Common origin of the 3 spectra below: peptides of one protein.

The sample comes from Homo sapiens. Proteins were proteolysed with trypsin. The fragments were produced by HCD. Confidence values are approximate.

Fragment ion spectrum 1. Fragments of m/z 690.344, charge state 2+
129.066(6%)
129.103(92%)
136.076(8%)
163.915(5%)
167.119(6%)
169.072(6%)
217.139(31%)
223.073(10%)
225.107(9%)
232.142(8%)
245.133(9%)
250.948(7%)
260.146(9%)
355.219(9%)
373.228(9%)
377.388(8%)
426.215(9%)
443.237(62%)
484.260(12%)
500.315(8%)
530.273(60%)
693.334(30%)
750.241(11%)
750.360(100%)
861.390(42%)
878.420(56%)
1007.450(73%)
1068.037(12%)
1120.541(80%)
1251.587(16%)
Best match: KMLEQGYSPNGR
Certainty: near certain, 99%
Annotated peaks:
136.076: immonium Y
217.139: ML-CO internal
232.142: y2+
245.133: ML internal
260.146: b2+
355.219: b3-H2O+
373.228: b3+
426.215: y4-NH3+
443.237: y4+
484.260: b4-H2O+
530.273: y5+
693.334: y6+
750.360: y7+
861.390: y8-NH3+
878.420: y8+
1007.450: y9+
1120.541: y10+
1251.587: y11+

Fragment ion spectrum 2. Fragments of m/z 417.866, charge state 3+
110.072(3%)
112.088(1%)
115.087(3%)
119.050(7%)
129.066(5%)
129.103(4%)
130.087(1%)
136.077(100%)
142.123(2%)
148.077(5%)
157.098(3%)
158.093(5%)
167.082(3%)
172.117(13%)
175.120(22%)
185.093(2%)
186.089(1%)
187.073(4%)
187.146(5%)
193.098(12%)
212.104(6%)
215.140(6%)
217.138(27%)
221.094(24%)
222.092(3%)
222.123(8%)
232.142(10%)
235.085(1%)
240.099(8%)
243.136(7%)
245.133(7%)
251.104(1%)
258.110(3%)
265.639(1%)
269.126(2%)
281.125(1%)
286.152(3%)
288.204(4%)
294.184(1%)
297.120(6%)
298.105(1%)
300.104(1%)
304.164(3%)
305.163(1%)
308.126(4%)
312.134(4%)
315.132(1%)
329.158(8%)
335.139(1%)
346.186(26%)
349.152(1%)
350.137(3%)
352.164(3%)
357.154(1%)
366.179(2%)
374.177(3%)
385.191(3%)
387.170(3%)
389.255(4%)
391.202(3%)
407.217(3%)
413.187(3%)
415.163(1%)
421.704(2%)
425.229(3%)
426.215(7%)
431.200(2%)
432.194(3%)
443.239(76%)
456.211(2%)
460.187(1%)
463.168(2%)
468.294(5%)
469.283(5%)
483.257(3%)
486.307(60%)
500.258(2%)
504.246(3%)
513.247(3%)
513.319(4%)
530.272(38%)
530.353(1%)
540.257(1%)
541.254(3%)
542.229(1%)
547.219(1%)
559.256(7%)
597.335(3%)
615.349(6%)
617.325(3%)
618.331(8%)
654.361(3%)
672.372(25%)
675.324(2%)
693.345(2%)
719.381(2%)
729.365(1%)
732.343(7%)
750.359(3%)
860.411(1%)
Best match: MLEQGYSPNGR
Certainty: near certain, 99%
Annotated peaks:
112.088: immonium R-NH3
136.077: immonium Y
157.098: SP-CO internal
158.093: y1-NH3+
167.082: SP-H2O internal
175.120: y1+
185.093: SP internal
186.089: QG internal
193.098: GY-CO internal
212.104: PN internal
215.140: LE-CO internal
217.138: a2+
221.094: GY internal
222.123: y4++
232.142: y2+
240.099: EQ-H2O internal
243.136: LE internal
245.133: b2+
251.104: YS internal
258.110: EQ internal
265.639: y5++
269.126: PNG internal
297.120: EQG-H2O internal
308.126: GYS internal
315.132: EQG internal
329.158: y3-NH3+
346.186: y3+
349.152: QGY internal
374.177: b3+
425.229: y4-H2O+
426.215: y4-NH3+
431.200: y8-NH3++
443.239: y4+
513.247: y5-NH3+
530.272: y5+
542.229: b5-NH3+
559.256: b5+
675.324: y6-H2O+
732.343: y7-H2O+
750.359: y7+
860.411: y8-H2O+

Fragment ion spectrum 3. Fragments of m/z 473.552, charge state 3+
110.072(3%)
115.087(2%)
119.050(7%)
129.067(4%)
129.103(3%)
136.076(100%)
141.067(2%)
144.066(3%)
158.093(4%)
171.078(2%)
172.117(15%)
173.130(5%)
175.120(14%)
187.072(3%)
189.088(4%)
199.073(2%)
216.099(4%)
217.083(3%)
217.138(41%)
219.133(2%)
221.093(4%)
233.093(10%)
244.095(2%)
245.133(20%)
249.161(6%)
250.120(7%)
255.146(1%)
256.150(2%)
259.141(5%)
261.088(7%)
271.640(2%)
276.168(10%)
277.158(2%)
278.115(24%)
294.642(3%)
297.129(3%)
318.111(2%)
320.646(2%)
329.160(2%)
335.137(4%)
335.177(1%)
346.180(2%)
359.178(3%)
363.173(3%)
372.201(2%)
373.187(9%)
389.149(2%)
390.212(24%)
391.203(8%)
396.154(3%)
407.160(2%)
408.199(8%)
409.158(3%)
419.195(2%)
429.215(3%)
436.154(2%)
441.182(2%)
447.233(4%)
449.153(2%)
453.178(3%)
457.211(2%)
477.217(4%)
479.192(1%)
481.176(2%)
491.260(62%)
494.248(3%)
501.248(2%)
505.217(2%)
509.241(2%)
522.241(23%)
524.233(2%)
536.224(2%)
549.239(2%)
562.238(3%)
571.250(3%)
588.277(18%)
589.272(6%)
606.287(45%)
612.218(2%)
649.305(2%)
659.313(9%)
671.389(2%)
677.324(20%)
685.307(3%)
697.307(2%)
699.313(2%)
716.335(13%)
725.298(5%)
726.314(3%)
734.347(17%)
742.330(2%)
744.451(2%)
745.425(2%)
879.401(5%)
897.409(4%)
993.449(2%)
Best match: MLYNYGADTNTR
Certainty: near certain, 99%
Annotated peaks:
129.067: GA internal
136.076: immonium Y
158.093: y1-NH3+
175.120: y1+
187.072: AD internal
189.088: DT-CO internal
199.073: DT-H2O internal
216.099: TN internal
217.083: DT internal
217.138: a2+
221.093: YG internal
244.095: GAD internal
245.133: b2+
249.161: LY-CO internal
250.120: YN-CO internal
259.141: y2-NH3+
276.168: y2+
277.158: LY internal
278.115: YN internal
294.642: y5-H2O++
335.137: NYG internal
372.201: y3-H2O+
373.187: y3-NH3+
390.212: y3+
407.160: YGAD internal
408.199: b3+
441.182: YNY internal
491.260: y4+
494.248: a4+
505.217: b4-NH3+
522.241: b4+
588.277: y5-H2O+
606.287: y5+
659.313: y6-H2O+
677.324: y6+
685.307: b5+
716.335: y7-H2O+
725.298: b6-NH3+
734.347: y7+
742.330: b6+
879.401: y8-H2O+
897.409: y8+
993.449: y9-H2O+

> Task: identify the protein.
Ankyrin repeat and SOCS box protein 7 (ASB7, Q9H672).

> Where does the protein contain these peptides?
KMLEQGYSPNGR (32-43), MLEQGYSPNGR (33-43), MLYNYGADTNTR (232-243).

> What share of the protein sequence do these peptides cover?
A total of 24 of 318 residues (8%).